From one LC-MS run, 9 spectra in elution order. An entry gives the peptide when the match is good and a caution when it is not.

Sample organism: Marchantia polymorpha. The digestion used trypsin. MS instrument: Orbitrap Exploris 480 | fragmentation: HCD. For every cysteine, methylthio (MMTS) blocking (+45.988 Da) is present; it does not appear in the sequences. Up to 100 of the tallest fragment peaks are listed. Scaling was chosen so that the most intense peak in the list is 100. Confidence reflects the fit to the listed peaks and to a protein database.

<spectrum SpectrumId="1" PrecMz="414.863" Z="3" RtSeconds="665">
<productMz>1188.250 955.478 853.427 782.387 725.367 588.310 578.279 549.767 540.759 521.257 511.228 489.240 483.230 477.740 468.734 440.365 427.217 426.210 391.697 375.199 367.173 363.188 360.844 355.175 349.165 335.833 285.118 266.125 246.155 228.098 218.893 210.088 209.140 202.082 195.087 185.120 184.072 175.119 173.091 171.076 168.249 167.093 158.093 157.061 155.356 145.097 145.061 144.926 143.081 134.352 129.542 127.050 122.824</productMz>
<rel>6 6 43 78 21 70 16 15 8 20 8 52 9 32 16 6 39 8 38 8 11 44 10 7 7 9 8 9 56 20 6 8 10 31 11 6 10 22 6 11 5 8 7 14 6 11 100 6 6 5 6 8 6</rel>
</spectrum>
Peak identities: {"175.119": "y1 +R", "246.155": "y2 +A", "375.199": "y3 +Q(+0.98)", "489.240": "y4 +N", "588.310": "y5 +V", "725.367": "y6 +H", "363.188": "y6++", "782.387": "y7 +G", "391.697": "y7++", "853.427": "y8 +A", "427.217": "y8++", "477.740": "y9++ +T", "521.257": "y10++ +S", "549.767": "y11++ +G", "578.279": "y12++ +G", "145.061": "b2 +SG", "202.082": "b3 +G", "158.093": "y1-NH3", "468.734": "y9-H2O++", "540.759": "y11-H2O++", "127.050": "b2-H2O", "184.072": "b3-H2O", "145.097": "int TA-CO", "167.093": "int GH-CO", "173.091": "int TA", "195.087": "int GH", "266.125": "int AGH", "367.173": "int TAGH"}
First choice: SGGSTAGHVNQ(+0.98)AR
Confidence in the match: strong
Also possible: SGGSTAGHVN(+0.98)QAR - very weak
Formula: C48H79N19O20

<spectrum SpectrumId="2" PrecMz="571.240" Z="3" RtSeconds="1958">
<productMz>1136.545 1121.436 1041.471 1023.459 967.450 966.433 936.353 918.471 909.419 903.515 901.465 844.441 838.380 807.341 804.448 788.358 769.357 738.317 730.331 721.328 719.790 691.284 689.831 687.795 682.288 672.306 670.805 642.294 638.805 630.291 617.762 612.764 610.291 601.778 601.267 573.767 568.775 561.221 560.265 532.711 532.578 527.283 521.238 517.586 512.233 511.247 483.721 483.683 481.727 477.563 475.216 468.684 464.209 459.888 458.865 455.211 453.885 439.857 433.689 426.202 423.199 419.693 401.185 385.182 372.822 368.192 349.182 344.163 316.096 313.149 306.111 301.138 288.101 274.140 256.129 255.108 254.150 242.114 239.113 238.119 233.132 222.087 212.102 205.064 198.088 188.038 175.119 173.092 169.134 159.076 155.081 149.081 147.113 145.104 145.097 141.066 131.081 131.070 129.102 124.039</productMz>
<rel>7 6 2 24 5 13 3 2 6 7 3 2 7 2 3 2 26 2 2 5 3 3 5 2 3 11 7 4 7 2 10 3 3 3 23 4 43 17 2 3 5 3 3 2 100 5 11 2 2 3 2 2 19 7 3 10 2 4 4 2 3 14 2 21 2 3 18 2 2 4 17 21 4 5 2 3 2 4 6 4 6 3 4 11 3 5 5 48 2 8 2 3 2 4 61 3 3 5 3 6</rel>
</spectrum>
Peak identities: {"175.119": "y1 +R", "349.182": "y3 +SS", "464.209": "y4 +D", "601.267": "y5 +H", "301.138": "y5++", "672.306": "y6 +A", "769.357": "y7 +P", "385.182": "y7++", "936.353": "y8 +S(+79.97)", "468.684": "y8++", "532.711": "y10++ +GA", "1121.436": "y11 +G", "561.221": "y11++", "617.762": "y12++ +L", "691.284": "y13++ +M(+15.99)", "719.790": "y14++ +G", "173.092": "b2 +TA", "274.140": "b3 +T", "838.380": "y8-H3PO4", "419.693": "y8-H3PO4++", "909.419": "y9-H3PO4", "455.211": "y9-H3PO4++", "966.433": "y10-H3PO4", "483.721": "y10-H3PO4++", "1023.459": "y11-H3PO4", "512.233": "y11-H3PO4++", "1136.545": "y12-H3PO4", "568.775": "y12-H3PO4++", "642.294": "y13-H3PO4++", "670.805": "y14-H3PO4++", "687.795": "y14-CH4SO++", "721.328": "y15-H3PO4++", "155.081": "b2-H2O", "256.129": "b3-H2O", "313.149": "b4-H2O", "527.283": "b6-CH4SO", "630.291": "b7-H2O", "145.097": "a2", "131.081": "int TG-CO", "141.066": "int TG-H2O", "159.076": "int TG", "205.064": "int GM(+15.99)", "288.101": "int TGM(+15.99)-H2O", "306.111": "int TGM(+15.99)"}
First choice: TATGM(+15.99)LGGAS(+79.97)PAHDSSR
Confidence in the match: very strong
Also possible: none
Formula: C64H107N22O29PS

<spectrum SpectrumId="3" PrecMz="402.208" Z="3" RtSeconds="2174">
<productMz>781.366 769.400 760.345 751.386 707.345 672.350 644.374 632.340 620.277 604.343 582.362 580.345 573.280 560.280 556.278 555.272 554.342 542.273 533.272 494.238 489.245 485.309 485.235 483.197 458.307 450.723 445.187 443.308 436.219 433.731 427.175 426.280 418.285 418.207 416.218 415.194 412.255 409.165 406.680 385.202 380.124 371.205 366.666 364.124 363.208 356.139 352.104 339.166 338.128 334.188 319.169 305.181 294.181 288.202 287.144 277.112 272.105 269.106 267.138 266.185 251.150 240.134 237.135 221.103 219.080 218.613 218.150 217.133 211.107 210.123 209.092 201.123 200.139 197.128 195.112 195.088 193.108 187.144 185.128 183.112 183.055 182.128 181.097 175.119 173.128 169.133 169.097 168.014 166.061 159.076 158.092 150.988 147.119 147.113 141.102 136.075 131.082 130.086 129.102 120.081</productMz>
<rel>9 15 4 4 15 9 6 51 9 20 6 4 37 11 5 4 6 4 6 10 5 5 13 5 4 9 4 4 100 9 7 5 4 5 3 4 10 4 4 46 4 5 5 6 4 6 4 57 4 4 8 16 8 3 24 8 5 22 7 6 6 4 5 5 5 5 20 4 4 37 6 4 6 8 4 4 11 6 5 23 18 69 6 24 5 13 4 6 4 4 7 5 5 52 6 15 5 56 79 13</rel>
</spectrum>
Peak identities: {"147.113": "y1 +K", "218.150": "y2 +A", "305.181": "y3 +S", "218.613": "y4++ +M", "573.280": "y5 +H", "287.144": "y5++", "672.350": "y6 +V", "433.731": "y8++ +PP", "489.245": "y9++ +E(-18.01)", "339.166": "b3 +QVE(-18.01)", "436.219": "b4 +P", "533.272": "b5 +P", "632.340": "b6 +V", "769.400": "b7 +H", "385.202": "b7++", "450.723": "b8++ +M", "494.238": "b9++ +S", "129.102": "y1-H2O", "130.086": "y1-NH3", "201.123": "y2-NH3", "555.272": "y5-H2O", "210.123": "b2-H2O", "211.107": "b2-NH3", "418.207": "b4-H2O", "751.386": "b7-H2O", "485.235": "b9-H2O++", "200.139": "a2", "604.343": "a6", "131.082": "int SA-CO", "159.076": "int SA", "169.133": "int PV-CO", "181.097": "int E(-18.01)P-CO", "195.112": "int PP", "197.128": "int PV", "209.092": "int E(-18.01)P", "219.080": "int MS", "237.135": "int VH", "269.106": "int HM", "294.181": "int PPV", "334.188": "int PVH", "338.128": "int HMS-H2O", "356.139": "int HMS", "427.175": "int HMSA"}
First choice: QVE(-18.01)PPVHMSAK
Confidence in the match: strong
Also possible: none
Formula: C53H85N15O15S

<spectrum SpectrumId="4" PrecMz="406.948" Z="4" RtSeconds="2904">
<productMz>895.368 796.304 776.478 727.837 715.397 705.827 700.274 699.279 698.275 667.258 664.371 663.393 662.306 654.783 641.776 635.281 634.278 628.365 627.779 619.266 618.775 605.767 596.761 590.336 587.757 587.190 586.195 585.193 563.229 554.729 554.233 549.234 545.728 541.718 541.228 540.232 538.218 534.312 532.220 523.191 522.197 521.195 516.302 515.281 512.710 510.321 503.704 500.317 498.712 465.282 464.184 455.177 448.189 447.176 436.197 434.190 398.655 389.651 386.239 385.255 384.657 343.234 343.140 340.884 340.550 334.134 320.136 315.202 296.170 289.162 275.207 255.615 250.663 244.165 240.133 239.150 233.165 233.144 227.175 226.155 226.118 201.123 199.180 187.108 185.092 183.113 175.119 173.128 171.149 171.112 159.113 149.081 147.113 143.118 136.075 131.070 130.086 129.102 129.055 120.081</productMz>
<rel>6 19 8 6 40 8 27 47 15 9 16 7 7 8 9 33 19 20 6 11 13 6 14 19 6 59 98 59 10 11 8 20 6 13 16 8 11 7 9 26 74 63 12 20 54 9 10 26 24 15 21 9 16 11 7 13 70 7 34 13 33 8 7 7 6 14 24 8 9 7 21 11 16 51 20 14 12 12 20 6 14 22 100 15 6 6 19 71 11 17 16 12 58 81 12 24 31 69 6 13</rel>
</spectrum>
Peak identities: {"147.113": "y1 +K", "275.207": "y2 +K", "500.317": "y4 +PQ", "250.663": "y4++", "627.779": "y10++", "727.837": "y12++ +SI", "171.112": "b2 +AV", "538.218": "b5 +SIE(+37.95)", "667.258": "b6 +E", "796.304": "b7 +E", "895.368": "b8 +V", "129.102": "y1-H2O", "130.086": "y1-NH3", "385.255": "y3-H2O", "386.239": "y3-NH3", "618.775": "y10-H2O++", "619.266": "y10-NH3++", "240.133": "b3-H2O", "143.118": "a2"}
First choice: AVSIEEEVETPQKK with a calcium ion in place of two protons (+37.947 Da) (unlocalised)
Confidence in the match: strong
Also possible: none

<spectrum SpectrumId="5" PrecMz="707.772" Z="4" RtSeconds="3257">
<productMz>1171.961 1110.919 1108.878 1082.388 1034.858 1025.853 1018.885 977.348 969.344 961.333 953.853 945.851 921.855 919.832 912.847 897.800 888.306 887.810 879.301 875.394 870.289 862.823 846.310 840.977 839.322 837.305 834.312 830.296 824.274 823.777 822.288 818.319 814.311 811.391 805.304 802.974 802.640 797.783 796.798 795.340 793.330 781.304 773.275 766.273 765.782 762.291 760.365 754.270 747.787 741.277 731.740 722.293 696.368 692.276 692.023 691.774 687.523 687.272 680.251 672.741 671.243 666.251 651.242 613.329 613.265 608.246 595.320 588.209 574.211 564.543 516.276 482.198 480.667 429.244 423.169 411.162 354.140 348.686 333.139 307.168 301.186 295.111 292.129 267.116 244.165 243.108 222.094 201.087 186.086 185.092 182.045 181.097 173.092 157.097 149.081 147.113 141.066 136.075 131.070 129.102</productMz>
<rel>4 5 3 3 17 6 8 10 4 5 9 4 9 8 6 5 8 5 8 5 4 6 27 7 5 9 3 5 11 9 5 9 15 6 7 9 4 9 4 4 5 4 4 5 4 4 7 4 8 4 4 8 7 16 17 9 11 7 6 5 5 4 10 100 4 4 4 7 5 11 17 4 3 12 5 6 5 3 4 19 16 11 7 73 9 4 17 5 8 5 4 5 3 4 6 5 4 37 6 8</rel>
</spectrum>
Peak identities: no assignments
First choice: none found

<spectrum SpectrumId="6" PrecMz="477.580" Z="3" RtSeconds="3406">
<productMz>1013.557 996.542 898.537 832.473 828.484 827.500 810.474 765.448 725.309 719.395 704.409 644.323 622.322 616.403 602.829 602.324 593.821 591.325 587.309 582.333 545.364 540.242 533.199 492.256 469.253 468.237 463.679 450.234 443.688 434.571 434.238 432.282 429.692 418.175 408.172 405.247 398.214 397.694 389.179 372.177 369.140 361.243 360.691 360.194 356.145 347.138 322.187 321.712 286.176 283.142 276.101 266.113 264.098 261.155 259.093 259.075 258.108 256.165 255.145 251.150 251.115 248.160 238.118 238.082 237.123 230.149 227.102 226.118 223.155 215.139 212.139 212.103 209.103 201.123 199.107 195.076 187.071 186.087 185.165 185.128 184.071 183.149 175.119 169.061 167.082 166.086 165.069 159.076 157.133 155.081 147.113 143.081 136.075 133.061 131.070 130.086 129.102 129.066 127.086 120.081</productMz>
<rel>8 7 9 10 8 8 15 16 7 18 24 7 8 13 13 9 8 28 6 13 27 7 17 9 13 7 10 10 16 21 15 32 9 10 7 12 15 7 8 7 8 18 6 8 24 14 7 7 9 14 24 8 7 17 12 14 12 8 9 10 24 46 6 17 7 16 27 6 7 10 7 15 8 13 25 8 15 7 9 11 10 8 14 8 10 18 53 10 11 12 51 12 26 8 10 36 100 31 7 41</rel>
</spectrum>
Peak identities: {"147.113": "y1 +K", "248.160": "y2 +T", "361.243": "y3 +I", "432.282": "y4 +A", "545.364": "y5 +L", "616.403": "y6 +A", "827.500": "y8 +QT(-18.01)", "898.537": "y9 +A", "1013.557": "y10 +D", "276.101": "b2 +M(+15.99)Q", "347.138": "b3 +A", "418.175": "b4 +A", "533.199": "b5 +D", "129.102": "y1-H2O", "130.086": "y1-NH3", "230.149": "y2-H2O", "810.474": "y8-NH3", "405.247": "y8-H2O++", "996.542": "y10-NH3", "212.103": "b2-CH4SO", "259.075": "b2-NH3", "283.142": "b3-CH4SO", "540.242": "b6-CH4SO", "256.165": "int ALA", "258.108": "int AAD", "286.176": "int AIT"}
First choice: M(+15.99)QAADAQT(-18.01)ALAITK
Confidence in the match: strong
Also possible: none
Formula: C60H103N17O21S

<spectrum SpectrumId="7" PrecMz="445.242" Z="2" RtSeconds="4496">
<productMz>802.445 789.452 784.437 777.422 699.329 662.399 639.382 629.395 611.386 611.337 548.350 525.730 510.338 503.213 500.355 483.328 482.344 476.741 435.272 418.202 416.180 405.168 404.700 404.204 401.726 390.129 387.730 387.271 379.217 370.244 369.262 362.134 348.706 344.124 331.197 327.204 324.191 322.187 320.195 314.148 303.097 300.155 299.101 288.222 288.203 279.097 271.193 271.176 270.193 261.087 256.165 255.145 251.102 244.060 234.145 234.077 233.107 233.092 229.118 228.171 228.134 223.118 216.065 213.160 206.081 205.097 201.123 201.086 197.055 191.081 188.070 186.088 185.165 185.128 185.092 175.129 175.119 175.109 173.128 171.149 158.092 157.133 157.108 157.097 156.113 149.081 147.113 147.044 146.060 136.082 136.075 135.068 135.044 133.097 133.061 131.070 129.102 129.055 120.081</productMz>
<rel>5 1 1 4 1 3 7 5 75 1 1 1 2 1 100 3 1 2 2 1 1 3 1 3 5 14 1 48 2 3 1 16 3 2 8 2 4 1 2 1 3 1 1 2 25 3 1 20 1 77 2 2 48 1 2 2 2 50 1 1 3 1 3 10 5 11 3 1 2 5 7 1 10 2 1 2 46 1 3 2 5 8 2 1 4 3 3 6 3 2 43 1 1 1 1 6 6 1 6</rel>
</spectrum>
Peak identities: {"175.119": "y1 +R", "288.203": "y2 +I", "387.271": "y3 +V", "500.355": "y4 +L", "629.395": "y5 +E", "261.087": "b2 +D(-18.01)Y", "390.129": "b3 +E", "503.213": "b4 +L", "157.108": "y1-H2O", "158.092": "y1-NH3", "270.193": "y2-H2O", "271.176": "y2-NH3", "369.262": "y3-H2O", "370.244": "y3-NH3", "482.344": "y4-H2O", "483.328": "y4-NH3", "611.386": "y5-H2O", "387.730": "y6-H2O++", "233.092": "a2", "362.134": "a3", "185.165": "int LV-CO", "213.160": "int LV", "136.075": "immonium Y"}
First choice: D(-18.01)YELVIR
Confidence in the match: weak
Also possible: DYE(-18.01)LVIR - very weak

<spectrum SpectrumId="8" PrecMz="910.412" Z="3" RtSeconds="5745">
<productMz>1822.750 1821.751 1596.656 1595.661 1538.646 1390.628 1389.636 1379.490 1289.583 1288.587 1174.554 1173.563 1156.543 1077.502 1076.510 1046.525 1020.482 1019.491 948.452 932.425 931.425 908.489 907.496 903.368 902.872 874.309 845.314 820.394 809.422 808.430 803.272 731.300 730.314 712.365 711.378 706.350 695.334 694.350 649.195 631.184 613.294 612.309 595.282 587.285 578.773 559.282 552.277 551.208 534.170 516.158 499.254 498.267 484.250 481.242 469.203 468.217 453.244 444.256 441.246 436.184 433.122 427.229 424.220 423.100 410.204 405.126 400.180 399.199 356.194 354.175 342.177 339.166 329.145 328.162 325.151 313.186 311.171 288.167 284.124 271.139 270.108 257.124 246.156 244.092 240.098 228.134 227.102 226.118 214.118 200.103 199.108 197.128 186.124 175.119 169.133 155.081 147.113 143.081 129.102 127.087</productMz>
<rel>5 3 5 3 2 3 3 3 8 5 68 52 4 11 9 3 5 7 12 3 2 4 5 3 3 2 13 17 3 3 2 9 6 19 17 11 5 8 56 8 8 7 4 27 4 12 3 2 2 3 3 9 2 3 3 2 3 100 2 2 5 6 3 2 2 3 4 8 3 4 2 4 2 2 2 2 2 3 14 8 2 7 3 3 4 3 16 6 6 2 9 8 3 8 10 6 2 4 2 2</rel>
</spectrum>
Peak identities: {"175.119": "y1 +R", "246.156": "y2 +A", "444.256": "y4 +PT", "559.282": "y5 +D", "706.350": "y6 +F", "820.394": "y7 +N", "948.452": "y8 +Q", "1019.491": "y9 +A", "1076.510": "y10 +G", "1173.563": "y11 +P", "587.285": "y11++", "1288.587": "y12 +D", "1389.636": "y13 +T", "1538.646": "y14 +C", "1595.661": "y15 +G", "1821.751": "y17 +PE", "143.081": "b2 +AA", "271.139": "b3 +Q", "399.199": "b4 +Q", "498.267": "b5 +V", "613.294": "b6 +N(+0.98)", "712.365": "b7 +V", "809.422": "b8 +P", "908.489": "b9 +V", "427.229": "y4-NH3", "214.118": "y4-NH3++", "931.425": "y8-NH3", "1156.543": "y11-NH3", "578.773": "y11-NH3++", "902.872": "y17-NH3++", "481.242": "b5-NH3", "595.282": "b6-H2O", "694.350": "b7-H2O", "127.087": "int PG-CO", "155.081": "int PG", "169.133": "int VP-CO", "197.128": "int VP", "199.108": "int PT", "200.103": "int AQ", "226.118": "int PGA", "227.102": "int PE", "228.134": "int QV", "257.124": "int QQ", "270.108": "int DPG", "284.124": "int PEG", "328.162": "int AQQ", "354.175": "int PGAQ", "356.194": "int QQV", "423.100": "int GCTD", "433.122": "int PEGC", "468.217": "int PGAQN", "534.170": "int PEGCT", "649.195": "int PEGCTD", "903.368": "y17-NH3++ isotope", "1289.583": "y12 isotope", "1390.628": "y13 isotope", "1596.656": "y15 isotope", "1822.750": "y17 isotope"}
First choice: AAQQVN(+0.98)VPVPEGCTDPGAQNFDPTAR
Confidence in the match: weak
Also possible: AAQQVNVPVPEGCTDPGAQNFDPTAR via the M+1 peak - very weak

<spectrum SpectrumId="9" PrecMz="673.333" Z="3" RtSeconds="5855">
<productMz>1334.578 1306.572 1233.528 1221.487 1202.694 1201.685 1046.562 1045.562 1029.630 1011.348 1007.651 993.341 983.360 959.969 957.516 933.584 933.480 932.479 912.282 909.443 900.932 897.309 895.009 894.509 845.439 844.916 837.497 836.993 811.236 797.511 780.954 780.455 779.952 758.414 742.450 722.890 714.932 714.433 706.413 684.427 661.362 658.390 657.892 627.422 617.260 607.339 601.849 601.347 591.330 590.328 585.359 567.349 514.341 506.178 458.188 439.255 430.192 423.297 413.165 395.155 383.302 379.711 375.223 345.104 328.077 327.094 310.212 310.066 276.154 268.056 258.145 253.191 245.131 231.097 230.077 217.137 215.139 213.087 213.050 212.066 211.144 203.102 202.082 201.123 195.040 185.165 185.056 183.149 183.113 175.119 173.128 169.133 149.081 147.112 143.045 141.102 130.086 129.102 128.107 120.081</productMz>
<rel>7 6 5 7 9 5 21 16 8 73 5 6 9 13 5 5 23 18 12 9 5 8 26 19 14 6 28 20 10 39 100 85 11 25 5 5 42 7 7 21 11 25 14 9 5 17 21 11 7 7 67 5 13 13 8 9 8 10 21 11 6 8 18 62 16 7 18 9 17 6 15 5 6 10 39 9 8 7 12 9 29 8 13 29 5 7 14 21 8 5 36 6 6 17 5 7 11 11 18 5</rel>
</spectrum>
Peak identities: {"147.112": "y1 +K", "276.154": "y2 +E", "375.223": "y3 +V", "585.359": "y5 +PL", "684.427": "y6 +V", "797.511": "y7 +L", "1007.651": "y9 +PL", "722.890": "y13++", "844.916": "y15++ +ED", "909.443": "y16++ +E", "959.969": "y17++ +T", "201.123": "b2 +VT", "897.309": "b8", "1011.348": "b9 +N", "1221.487": "b11 +PL", "1334.578": "b12 +L", "129.102": "y1-H2O", "130.086": "y1-NH3", "258.145": "y2-H2O", "567.349": "y5-H2O", "900.932": "y16-NH3++", "183.113": "b2-H2O", "993.341": "b9-H2O", "173.128": "a2", "983.360": "a9", "1306.572": "a12", "310.212": "int LVP", "423.297": "int PLLV", "439.255": "int PLVE"}
First choice: VTEEDEDGNPLLVPLVEK plus a sodium ion in place of a proton (+21.982 Da), site not determined
Confidence in the match: strong
Also possible: none